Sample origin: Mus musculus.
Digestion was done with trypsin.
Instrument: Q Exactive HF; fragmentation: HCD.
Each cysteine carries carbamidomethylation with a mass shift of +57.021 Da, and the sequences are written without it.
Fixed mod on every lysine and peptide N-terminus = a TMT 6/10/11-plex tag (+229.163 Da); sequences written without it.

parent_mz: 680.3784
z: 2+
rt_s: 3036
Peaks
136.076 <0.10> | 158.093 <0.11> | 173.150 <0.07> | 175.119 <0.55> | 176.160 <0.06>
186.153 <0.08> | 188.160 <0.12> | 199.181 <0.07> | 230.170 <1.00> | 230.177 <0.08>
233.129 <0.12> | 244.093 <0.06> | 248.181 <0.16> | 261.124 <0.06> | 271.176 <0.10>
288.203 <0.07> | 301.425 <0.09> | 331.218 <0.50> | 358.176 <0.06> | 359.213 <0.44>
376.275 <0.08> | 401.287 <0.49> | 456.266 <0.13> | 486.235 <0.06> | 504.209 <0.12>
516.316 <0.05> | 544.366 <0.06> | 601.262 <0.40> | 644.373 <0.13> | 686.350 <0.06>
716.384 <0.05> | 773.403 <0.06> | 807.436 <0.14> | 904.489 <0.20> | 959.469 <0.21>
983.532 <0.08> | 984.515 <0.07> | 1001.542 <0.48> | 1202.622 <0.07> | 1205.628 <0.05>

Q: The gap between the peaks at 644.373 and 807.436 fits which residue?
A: The peaks are 163.063 apart, matching tyrosine (Y) with residue mass 163.063.

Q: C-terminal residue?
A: Arginine, R.

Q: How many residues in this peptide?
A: 10 residues.

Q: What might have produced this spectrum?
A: EPPYGADILR (high)

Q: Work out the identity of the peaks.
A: 136.076 Y immonium; 158.093 y1-NH3; 175.119 y1; 230.170 intact tag; 233.129 int PY-CO; 244.093 int GAD; 261.124 int PY; 271.176 y2-NH3; 288.203 y2; 331.218 a1; 358.176 int PPY; 359.213 b1; 401.287 y3; 456.266 b2; 486.235 int PPYGA; 504.209 int PYGAD; 516.316 y4; 601.262 int PPYGAD; 644.373 y6; 716.384 b4; 773.403 b5; 807.436 y7; 904.489 y8; 959.469 b7; 983.532 y9-H2O; 984.515 y9-NH3; 1001.542 y9

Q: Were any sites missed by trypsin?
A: Zero missed sites.